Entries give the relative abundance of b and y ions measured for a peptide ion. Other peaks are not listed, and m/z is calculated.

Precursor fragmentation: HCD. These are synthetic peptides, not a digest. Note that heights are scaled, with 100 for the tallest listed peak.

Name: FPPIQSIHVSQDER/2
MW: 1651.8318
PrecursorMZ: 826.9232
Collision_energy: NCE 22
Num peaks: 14
175.119 12 y1
245.128 37 b2
304.162 68 y2
419.188 12 y3
583.324 13 b5
634.279 18 y5
704.863 100 y12^2+
733.348 14 y6
753.389 70 y13^2+
783.440 16 b7
870.406 22 y7
1019.567 19 b9
1349.685 18 b12
1408.718 69 y12

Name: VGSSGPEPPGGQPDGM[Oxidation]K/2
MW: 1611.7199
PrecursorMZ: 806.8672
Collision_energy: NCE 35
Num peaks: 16
147.113 13 y1
294.148 7 y2
351.170 37 y3
451.705 8 y9^2+
466.197 4 y4
485.235 9 b6
563.249 82 y5
564.753 5 y11^2+
691.308 7 y6
711.331 41 b8
748.329 8 y7
805.351 9 y8
902.404 100 y9
922.427 6 b11
1050.485 21 b12
1128.499 25 y11

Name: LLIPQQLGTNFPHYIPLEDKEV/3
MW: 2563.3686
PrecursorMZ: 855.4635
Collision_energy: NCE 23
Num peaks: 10
227.175 100 b2
340.259 19 b3
490.251 6 y4
829.430 30 y7
879.938 7 y15^2+
1000.510 7 y17^2+
1105.578 7 y9
1113.066 61 y19^2+
1169.608 7 y20^2+
1339.689 8 y11

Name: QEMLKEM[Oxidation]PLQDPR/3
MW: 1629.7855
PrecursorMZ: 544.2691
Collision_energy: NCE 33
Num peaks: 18
175.119 8 y1
258.108 3 b2
272.172 100 y2
363.201 1 y6^2+
387.199 1 y3
389.149 1 b3
453.707 1 b7^2+
501.240 1 y8^2+
515.257 6 y4
565.287 1 y9^2+
621.829 1 y10^2+
628.341 1 y5
630.328 1 b5
687.349 1 y11^2+
725.394 7 y6
872.429 1 y7
906.406 1 b7
1001.472 1 y8

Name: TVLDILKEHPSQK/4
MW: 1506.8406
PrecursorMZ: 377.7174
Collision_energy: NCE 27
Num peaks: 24
138.089 1 y2^2+
147.113 7 y1
201.123 43 b2
230.132 27 y4^2+
275.171 3 y2
298.661 2 y5^2+
314.207 2 b3
322.850 1 y8^3+
360.545 12 y9^3+
362.203 10 y3
398.887 9 y10^3+
427.230 24 y7^2+
429.234 3 b4
436.582 52 y11^3+
459.256 39 y4
469.605 9 y12^3+
483.772 46 y8^2+
540.314 42 y9^2+
596.315 9 y5
597.828 100 y10^2+
654.370 22 y11^2+
725.358 16 y6
853.453 15 y7
966.537 7 y8

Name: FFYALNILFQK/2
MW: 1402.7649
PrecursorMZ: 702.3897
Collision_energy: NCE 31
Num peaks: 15
147.113 15 y1
275.171 14 y2
295.144 100 b2
422.240 44 y3
458.207 26 b3
529.245 12 b4
535.324 34 y4
642.329 4 b5
648.408 13 y5
756.372 4 b6
762.451 44 y6
875.535 53 y7
946.572 60 y8
1109.635 94 y9
1256.704 7 y10

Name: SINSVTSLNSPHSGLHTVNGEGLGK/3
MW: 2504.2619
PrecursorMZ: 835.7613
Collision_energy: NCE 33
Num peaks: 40
147.113 7 y1
159.113 6 y3^2+
201.123 84 b2
204.134 34 y2
315.166 53 b3
317.218 13 y3
374.240 50 y4
402.198 50 b4
501.267 3 b5
506.265 6 y10^2+
560.304 24 y6
602.314 8 b6
634.833 4 y13^2+
674.347 31 y7
689.346 2 b7
703.363 19 y14^2+
751.889 57 y15^2+
773.415 16 y8
795.405 24 y16^2+
816.410 3 b16^2+
852.427 32 y17^2+
874.463 27 y9
908.969 19 y18^2+
916.469 3 b18^2+
916.473 3 b9
952.485 45 y19^2+
1003.008 90 y20^2+
1003.505 100 b10
1011.522 23 y10
1052.543 16 y21^2+
1096.059 14 y22^2+
1124.606 5 y11
1153.080 19 y23^2+
1181.627 15 y12
1268.659 17 y13
1405.718 8 y14
1502.771 22 y15
1589.803 5 y16
1631.814 3 b16
1703.846 3 y17

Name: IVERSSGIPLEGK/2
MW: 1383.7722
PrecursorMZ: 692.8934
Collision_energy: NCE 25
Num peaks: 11
147.113 8 y1
204.134 45 y2
333.177 15 y3
470.267 6 b9^2+
522.296 6 y10^2+
543.314 80 y5
586.817 2 y11^2+
842.473 100 b8
1052.610 21 b10
1181.652 48 b11
1238.674 6 b12

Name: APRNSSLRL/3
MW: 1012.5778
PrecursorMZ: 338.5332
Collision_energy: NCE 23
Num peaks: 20
132.102 1 y1
163.103 1 b3^2+
169.097 1 b2
201.147 1 y3^2+
220.124 1 b4^2+
244.663 1 y4^2+
263.640 1 b5^2+
288.203 4 y2
307.156 1 b6^2+
325.198 1 b3
401.287 13 y3
423.251 11 y7^2+
439.241 3 b4
441.749 1 b8^2+
471.778 100 y8^2+
488.319 8 y4
526.273 1 b5
575.351 1 y5
613.305 1 b6
689.394 1 y6

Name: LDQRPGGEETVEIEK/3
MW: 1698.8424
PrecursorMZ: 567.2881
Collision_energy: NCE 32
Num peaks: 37
147.113 12 y1
229.118 20 b2
257.143 2 b4^2+
276.155 14 y2
309.179 1 y5^2+
334.180 1 b6^2+
357.177 1 b3
359.703 1 y6^2+
362.690 1 b7^2+
389.239 14 y3
427.212 3 b8^2+
491.733 3 b9^2+
513.278 8 b4
517.256 1 y9^2+
518.282 15 y4
542.257 7 b10^2+
594.293 5 y11^2+
617.350 11 y5
656.312 2 b12^2+
667.352 1 b6
672.344 13 y12^2+
718.398 17 y6
724.374 3 b7
736.373 83 y13^2+
777.376 1 b14^2+
793.886 100 y14^2+
847.441 8 y7
853.416 7 b8
976.483 1 y8
982.459 4 b9
1033.505 1 y9
1083.506 7 b10
1090.526 1 y10
1182.575 1 b11
1187.579 5 y11
1311.618 5 b12
1343.680 1 y12

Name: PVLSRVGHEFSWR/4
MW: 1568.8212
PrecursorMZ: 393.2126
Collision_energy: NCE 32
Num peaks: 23
175.119 29 y1
197.128 19 b2
282.836 10 b8^3+
298.153 3 y4^2+
310.213 3 b3
325.851 7 b9^3+
355.221 3 b7^2+
361.198 16 y2
420.879 6 y10^3+
423.751 30 b8^2+
431.204 9 y6^2+
448.230 100 y3
458.574 46 y11^3+
459.714 3 y7^2+
488.272 13 b9^2+
491.597 31 y12^3+
587.299 4 y9^2+
595.299 64 y4
630.815 73 y10^2+
687.357 61 y11^2+
709.436 17 b7
724.341 34 y5
846.494 3 b8

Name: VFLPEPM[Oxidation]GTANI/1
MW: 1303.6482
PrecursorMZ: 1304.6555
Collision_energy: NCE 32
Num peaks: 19
246.145 1 y2
247.144 10 b2
317.182 1 y3
360.228 3 b3
418.230 1 y4
457.281 1 b4
475.251 2 y5
586.324 1 b5
622.286 2 y6
719.339 100 y7
830.412 1 b7
848.382 1 y8
887.433 1 b8
945.435 26 y9
988.481 1 b9
1058.519 5 y10
1059.518 1 b10
1173.561 1 b11
1205.587 1 y11

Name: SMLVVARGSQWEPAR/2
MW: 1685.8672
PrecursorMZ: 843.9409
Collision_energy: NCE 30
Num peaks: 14
175.119 35 y1
219.080 17 b2
332.164 38 b3
343.209 100 y3
431.232 20 b4
472.251 5 y4
530.301 4 b5
658.331 6 y5
757.439 14 b7
930.443 35 y8
1029.551 5 b10
1215.630 6 b11
1344.673 80 b12
1512.763 14 b14

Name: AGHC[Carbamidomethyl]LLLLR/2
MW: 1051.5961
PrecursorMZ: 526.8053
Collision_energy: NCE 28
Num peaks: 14
175.119 10 y1
266.125 24 b3
288.203 5 y2
401.287 9 y3
426.155 8 b4
462.776 100 y7^2+
491.287 21 y8^2+
514.371 12 y4
539.240 8 b5
627.455 22 y5
652.324 7 b6
765.408 5 b7
787.486 57 y6
878.492 1 b8